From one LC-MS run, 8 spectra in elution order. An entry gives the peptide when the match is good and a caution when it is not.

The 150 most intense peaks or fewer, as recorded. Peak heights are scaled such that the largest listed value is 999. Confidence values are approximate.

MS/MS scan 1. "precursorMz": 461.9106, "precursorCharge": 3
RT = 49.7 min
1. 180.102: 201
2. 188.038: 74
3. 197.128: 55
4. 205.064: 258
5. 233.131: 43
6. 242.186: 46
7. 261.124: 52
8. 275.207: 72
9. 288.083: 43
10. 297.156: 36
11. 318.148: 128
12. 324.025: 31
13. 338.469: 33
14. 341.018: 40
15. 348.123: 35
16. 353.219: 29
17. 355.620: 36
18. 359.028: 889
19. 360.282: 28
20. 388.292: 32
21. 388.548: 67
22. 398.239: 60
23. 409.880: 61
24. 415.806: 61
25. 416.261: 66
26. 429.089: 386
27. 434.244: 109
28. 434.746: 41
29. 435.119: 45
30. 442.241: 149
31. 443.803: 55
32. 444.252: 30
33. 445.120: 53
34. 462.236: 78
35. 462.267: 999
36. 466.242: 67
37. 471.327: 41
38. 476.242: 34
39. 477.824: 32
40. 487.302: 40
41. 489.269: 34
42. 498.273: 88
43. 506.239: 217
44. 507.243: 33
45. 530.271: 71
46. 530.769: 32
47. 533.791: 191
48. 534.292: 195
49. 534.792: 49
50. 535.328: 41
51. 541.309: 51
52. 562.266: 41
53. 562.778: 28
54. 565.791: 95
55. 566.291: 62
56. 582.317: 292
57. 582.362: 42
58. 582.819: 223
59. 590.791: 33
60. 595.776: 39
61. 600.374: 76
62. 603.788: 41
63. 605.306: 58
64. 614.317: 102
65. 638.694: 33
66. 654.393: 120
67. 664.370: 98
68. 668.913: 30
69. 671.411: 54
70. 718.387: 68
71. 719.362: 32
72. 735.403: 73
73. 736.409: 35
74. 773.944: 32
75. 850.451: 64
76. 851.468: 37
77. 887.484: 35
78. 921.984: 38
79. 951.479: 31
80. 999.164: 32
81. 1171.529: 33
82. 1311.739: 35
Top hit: GVPAQPM(+15.99)RDQLR, fairly confident, 90%
Chemical formula: C57H98N20O18S
Calculated mass: 1382.7089 Da
Bonds covered: 6 of 11
Residues whose order the peaks leave open: G1-V2, P6-D9, Q10-L11
Matched peaks: 582.32 is y10-CH4SO++, 582.82 is y10-CH4SO++ isotope, 534.29 is y9-CH4SO++ isotope, 533.79 is y9-CH4SO++, 434.24 is y7-CH4SO++, 614.32 is y10++, 565.79 is y9++, 498.27 is y8-CH4SO++, 530.27 is y8++, 466.24 is y7++, 416.26 is y3+, 566.29 is y9++ isotope, 409.88 is y10+++, 605.31 is b11++, 534.79 is y9-CH4SO++ 2nd isotope, 434.75 is y7-CH4SO++ isotope, 530.77 is y8++ isotope
Another precursor seems to contribute: LM(+15.99)GDDTAEM(+15.99)IKK (3+, m/z 461.89): 261.12 is b2+, 275.21 is y2+, 318.15 is b3+, 388.29 is y3+, 535.33 is y4+, 664.37 is y5+, 735.40 is y6+, 951.48 is y8+

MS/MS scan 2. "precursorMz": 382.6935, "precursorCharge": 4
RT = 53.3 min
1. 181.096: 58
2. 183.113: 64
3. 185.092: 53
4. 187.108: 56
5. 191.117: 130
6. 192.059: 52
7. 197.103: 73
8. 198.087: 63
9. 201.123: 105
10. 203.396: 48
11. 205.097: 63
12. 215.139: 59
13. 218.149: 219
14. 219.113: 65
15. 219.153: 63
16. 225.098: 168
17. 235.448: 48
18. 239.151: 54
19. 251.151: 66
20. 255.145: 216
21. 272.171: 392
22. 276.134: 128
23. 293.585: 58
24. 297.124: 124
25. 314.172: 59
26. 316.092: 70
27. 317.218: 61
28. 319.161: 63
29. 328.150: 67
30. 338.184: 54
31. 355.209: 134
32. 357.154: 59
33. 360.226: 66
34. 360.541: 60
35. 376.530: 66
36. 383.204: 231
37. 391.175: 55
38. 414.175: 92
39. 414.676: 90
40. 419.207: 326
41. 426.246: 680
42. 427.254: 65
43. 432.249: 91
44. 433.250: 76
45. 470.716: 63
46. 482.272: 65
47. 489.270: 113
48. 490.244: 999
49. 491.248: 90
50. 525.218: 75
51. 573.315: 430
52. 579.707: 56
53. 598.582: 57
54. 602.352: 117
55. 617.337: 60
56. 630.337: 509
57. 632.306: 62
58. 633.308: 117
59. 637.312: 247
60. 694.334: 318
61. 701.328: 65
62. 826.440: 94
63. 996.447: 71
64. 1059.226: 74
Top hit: VGSASHYSHLEAAAK, fairly confident, 90%
Chemical formula: C66H102N20O22
Calculated mass: 1526.7478 Da
Bonds covered: 5 of 14
Residues whose order the peaks leave open: V1-Y7, S8-H9, A14-K15
Matched peaks: 218.15 is y2+, 602.35 is y6+, 489.27 is y5+, 201.12 is y2-NH3+, 826.44 is y8+, 360.23 is y4+, 219.15 is y2+ isotope
Another precursor seems to contribute: AGFAM(+15.99)PR (2+, m/z 383.19): 272.17 is y2+, 276.13 is b3+, 419.21 is y3+, 490.24 is y4+, 637.31 is y5+, 694.33 is y6+

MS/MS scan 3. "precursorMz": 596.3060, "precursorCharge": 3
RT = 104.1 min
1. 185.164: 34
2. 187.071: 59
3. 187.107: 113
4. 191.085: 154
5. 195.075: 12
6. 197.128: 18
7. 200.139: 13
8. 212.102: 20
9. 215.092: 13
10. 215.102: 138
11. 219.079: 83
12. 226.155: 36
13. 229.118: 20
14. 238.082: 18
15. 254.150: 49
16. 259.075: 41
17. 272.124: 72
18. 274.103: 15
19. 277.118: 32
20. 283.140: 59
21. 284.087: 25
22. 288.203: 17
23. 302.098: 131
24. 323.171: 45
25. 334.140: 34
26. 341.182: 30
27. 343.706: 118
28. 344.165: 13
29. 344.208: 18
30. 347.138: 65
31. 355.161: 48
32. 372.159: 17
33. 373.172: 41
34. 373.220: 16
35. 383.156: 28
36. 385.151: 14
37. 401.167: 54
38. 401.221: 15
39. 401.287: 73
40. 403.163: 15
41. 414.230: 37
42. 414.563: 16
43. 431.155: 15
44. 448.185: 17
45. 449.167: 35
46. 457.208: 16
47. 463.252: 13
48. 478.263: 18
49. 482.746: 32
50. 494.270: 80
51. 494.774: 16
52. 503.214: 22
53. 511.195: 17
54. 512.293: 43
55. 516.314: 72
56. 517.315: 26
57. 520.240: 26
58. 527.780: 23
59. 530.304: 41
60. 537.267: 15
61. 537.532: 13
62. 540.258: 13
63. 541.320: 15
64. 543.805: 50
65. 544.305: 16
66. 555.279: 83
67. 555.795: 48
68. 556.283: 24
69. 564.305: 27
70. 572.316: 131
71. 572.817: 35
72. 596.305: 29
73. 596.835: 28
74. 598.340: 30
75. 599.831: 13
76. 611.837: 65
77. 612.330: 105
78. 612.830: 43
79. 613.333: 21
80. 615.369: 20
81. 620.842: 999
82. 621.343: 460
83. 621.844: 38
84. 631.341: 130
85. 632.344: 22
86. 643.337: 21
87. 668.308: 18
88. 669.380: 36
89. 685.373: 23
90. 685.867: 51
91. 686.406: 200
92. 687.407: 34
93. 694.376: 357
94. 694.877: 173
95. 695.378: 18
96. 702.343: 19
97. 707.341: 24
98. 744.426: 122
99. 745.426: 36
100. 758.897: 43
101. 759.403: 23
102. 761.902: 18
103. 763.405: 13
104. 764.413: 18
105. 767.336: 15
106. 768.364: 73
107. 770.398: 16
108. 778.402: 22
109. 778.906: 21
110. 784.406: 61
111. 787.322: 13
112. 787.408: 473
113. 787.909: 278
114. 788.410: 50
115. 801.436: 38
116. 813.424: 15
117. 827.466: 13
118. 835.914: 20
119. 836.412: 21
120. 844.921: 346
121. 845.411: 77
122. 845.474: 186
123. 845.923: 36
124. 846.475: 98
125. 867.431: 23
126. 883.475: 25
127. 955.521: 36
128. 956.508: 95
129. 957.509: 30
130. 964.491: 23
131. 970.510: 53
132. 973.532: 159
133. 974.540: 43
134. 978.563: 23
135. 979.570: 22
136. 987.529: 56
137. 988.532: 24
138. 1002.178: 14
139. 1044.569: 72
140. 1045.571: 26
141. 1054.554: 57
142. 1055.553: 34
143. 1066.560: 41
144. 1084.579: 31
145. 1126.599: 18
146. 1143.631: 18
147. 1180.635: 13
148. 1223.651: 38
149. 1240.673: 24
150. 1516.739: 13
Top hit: KPM(+15.99)TDQYEYTIILR, tentative, 60%
Matched peaks: 401.29 is y3+, 226.16 is b2+, 596.31 is precursor+++, 288.20 is y2+, 457.21 is b4-NH3+, 1180.64 is y9-H2O+, 599.83 is y9++
Another precursor seems to contribute: M(+15.99)AQTLDDLIR (2+, m/z 596.31): 219.08 is b2+, 347.14 is b3+, 448.19 is b4+, 516.31 is y4+, 631.34 is y5+, 744.43 is y6+, 845.47 is y7+, 973.53 is y8+, 1044.57 is y9+

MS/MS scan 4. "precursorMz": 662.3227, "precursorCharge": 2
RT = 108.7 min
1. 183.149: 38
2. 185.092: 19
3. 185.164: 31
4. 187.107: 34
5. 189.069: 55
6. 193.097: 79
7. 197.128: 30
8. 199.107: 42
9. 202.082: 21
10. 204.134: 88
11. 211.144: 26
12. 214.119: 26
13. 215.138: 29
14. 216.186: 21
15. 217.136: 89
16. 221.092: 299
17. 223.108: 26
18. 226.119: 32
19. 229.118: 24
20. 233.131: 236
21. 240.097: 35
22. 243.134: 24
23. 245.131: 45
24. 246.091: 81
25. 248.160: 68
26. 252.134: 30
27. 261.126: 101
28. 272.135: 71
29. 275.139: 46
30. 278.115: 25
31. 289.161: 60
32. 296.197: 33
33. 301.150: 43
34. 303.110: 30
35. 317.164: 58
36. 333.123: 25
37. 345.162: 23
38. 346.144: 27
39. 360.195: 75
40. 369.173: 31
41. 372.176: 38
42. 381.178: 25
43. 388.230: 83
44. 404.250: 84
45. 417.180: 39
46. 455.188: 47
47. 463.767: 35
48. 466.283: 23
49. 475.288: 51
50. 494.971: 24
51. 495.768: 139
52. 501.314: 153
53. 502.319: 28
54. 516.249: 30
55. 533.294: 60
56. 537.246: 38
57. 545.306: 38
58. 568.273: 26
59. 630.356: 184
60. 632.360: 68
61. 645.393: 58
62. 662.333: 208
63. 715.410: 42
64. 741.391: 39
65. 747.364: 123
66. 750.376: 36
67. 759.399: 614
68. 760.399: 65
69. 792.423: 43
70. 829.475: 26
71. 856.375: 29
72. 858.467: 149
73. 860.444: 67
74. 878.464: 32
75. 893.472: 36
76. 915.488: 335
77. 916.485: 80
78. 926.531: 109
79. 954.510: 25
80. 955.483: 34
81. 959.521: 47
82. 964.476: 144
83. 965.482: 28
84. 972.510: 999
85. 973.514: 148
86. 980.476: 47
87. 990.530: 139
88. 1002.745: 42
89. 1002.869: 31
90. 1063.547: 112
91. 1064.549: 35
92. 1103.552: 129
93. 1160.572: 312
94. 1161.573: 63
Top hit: YGMGGVEELVNR, confident, 99%
Chemical formula: C56H90N16O19S
Calculated mass: 1322.6289 Da
Bonds covered: 10 of 11
Residues whose order the peaks leave open: N11-R12
Matched peaks: 972.51 is y9+, 759.40 is y6+, 915.49 is y8+, 1160.57 is y11+, 221.09 is b2+, 630.36 is y5+, 501.31 is y4+, 858.47 is y7+, 973.51 is y9+ isotope, 1103.55 is y10+, 388.23 is y3+, 246.09 is int. GMG, 916.49 is y8+ isotope, 193.10 is a2+, 272.14 is y2-NH3+, 760.40 is y6+ isotope, 1161.57 is y11+ isotope, 289.16 is y2+, 189.07 is int. GM, 741.39 is y6-H2O+, 372.18 is int. EEL, 955.48 is y9-NH3+, 303.11 is int. GMGG, 215.14 is int. EL-CO, 502.32 is y4+ isotope, 214.12 is int. VN, 229.12 is int. VE, 243.13 is int. EL
Another precursor seems to contribute: TSHEISKIEVLSDEQIR (3+, m/z 662.02): 455.19 is b4+, 545.31 is y4+, 568.27 is b5+, 747.36 is y6+, 860.44 is y7+, 959.52 is y8+

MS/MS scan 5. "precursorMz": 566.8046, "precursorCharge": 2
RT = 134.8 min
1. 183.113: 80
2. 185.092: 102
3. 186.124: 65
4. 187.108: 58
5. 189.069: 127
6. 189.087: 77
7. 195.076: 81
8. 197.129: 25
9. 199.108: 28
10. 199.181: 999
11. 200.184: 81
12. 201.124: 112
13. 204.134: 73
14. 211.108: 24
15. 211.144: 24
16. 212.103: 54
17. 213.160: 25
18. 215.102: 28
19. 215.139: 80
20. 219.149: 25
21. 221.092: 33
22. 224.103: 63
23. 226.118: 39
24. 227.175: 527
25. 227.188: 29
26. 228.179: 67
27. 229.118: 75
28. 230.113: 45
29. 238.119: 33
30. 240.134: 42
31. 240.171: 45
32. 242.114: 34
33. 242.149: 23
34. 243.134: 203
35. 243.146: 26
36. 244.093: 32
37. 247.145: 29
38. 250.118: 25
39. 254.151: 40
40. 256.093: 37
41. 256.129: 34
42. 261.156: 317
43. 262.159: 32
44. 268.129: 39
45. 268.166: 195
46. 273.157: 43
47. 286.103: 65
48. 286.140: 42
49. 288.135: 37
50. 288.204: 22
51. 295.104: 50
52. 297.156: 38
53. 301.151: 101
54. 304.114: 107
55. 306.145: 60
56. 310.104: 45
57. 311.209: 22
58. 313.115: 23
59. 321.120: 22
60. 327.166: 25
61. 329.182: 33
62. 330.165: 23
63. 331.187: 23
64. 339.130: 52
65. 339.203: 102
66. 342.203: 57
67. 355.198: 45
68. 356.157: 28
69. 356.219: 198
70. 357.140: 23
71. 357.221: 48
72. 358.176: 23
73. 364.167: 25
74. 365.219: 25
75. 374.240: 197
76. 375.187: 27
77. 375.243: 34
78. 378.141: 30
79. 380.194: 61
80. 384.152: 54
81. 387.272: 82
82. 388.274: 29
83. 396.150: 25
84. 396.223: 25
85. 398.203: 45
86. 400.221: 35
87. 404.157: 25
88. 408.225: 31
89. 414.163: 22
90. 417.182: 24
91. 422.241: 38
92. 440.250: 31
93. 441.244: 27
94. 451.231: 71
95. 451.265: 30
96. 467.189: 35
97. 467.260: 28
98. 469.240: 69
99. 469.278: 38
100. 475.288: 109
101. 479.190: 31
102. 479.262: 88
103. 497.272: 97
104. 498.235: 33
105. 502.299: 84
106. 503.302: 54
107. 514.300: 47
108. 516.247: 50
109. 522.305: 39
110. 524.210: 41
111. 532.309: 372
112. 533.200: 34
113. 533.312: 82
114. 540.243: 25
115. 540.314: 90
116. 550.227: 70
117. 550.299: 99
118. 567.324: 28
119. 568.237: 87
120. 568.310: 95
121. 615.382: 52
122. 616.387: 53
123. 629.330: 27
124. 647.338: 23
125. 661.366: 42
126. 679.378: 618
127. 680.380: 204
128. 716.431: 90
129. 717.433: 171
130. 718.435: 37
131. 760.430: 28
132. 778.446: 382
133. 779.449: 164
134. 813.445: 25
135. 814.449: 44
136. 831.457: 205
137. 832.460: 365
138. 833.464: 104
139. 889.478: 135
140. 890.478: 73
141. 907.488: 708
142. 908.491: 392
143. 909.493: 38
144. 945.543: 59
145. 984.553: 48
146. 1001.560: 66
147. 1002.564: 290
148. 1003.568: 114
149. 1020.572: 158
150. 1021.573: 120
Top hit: MGIDTLDVLR, fairly confident, 90%
Chemical formula: C48H85N13O16S
Calculated mass: 1131.5958 Da
Bonds covered: 8 of 9
Residues whose order the peaks leave open: L9-R10
Matched peaks: 831.46 is y7+, 189.07 is b2+, 716.43 is y6+, 502.30 is y4+, 387.27 is y3+, 1001.56 is y9+, 503.30 is y4+ isotope, 615.38 is y5+, 388.27 is y3+ isotope, 813.45 is y7-H2O+, 417.18 is b4+, 288.20 is y2+
Another precursor seems to contribute: ILEVFGTLGGK (2+, m/z 567.33): 204.13 is y2+, 227.18 is b2+, 261.16 is y3+, 356.22 is b3+, 374.24 is y4+, 475.29 is y5+, 532.31 is y6+, 679.38 is y7+, 760.43 is b7+, 778.45 is y8+, 907.49 is y9+, 1020.57 is y10+

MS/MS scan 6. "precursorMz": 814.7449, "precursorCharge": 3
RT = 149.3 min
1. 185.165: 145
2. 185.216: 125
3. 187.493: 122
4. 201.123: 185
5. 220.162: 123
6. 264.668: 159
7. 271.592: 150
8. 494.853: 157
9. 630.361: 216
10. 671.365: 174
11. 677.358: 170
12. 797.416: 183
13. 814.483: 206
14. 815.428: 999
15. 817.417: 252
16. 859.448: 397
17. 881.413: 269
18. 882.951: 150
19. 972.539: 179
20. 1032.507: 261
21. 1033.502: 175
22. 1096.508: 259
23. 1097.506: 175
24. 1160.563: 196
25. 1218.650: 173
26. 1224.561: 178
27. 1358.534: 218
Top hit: TSLKDLSNIFVQSQGM(+15.99)NSLTSR, fairly confident, 90%
Chemical formula: C102H172N30O37S
Calculated mass: 2441.2220 Da
Bonds covered: 6 of 21
Residues whose order the peaks leave open: T1-N8, F10-V11, S13-Q14, G15-M16, N17-R22
Matched peaks: 859.45 is b8+, 881.41 is y8+, 1032.51 is y10-CH4SO+, 1096.51 is y10+, 817.42 is y8-CH4SO+, 1160.56 is y11-CH4SO+, 972.54 is b9+, 1224.56 is y11+, 1033.50 is y10-CH4SO+ isotope, 1097.51 is y10+ isotope, 1218.65 is b11+, 677.36 is y6+

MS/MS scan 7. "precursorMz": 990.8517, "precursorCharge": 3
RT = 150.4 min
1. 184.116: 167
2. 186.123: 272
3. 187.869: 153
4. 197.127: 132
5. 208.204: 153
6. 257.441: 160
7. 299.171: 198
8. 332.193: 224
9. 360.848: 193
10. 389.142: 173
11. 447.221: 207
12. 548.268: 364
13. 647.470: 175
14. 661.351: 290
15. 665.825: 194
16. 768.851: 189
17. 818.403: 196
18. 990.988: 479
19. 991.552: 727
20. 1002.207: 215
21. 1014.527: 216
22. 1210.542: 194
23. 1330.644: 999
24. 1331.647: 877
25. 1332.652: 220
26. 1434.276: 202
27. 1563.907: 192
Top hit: AGTGKPVKEGDFIQLVPEDGLSALTDNAK, tentative, 60%
Matched peaks: 1330.64 is y13+, 1331.65 is y13+ isotope, 548.27 is y5+, 661.35 is y6+, 186.12 is int. GK, 332.19 is y3+, 1332.65 is y13+ 2nd isotope, 1014.53 is y19-H2O++, 447.22 is y4+, 665.83 is y13++, 197.13 is int. PV

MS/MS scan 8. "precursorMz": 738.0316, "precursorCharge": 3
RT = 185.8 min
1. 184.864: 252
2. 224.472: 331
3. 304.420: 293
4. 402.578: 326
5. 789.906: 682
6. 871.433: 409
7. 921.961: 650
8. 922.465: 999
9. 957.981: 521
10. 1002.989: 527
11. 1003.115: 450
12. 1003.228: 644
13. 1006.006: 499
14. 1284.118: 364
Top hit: SNPATYTGAFTFIRDFFTR, tentative, 60%
Matched peaks: 922.47 is y15++ isotope, 789.91 is y13++, 921.96 is y15++, 1006.01 is y17++, 871.43 is y14++

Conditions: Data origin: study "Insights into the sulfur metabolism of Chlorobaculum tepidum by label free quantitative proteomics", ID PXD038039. Source species: Chlorobaculum tepidum TLS. Sample details: material: whole cell lysate; time: 40 hours post incubation. The enzyme used for digestion was trypsin. Frag. method: HCD.